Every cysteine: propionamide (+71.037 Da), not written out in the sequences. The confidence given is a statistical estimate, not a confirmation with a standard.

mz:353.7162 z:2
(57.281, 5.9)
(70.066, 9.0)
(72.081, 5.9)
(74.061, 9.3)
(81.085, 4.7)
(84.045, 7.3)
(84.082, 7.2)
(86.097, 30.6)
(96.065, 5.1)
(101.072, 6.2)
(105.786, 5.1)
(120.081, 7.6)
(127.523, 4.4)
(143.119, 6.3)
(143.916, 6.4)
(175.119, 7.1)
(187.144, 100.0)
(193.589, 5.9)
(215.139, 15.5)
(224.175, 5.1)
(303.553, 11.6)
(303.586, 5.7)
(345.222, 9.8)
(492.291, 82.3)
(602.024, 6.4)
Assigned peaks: -
Call: unassigned
Precursor neutral mass: 705.418 Da

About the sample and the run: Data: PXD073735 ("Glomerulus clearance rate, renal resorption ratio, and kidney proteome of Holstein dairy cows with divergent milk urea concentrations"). The sample material stems from Bos taurus. Experimental condition: strain: German Holstein; material: kidney cortex and medulla; medium: total mixed ration, 15% crude protein. Digested with trypsin. Instrument of acquisition: Q Exactive HF.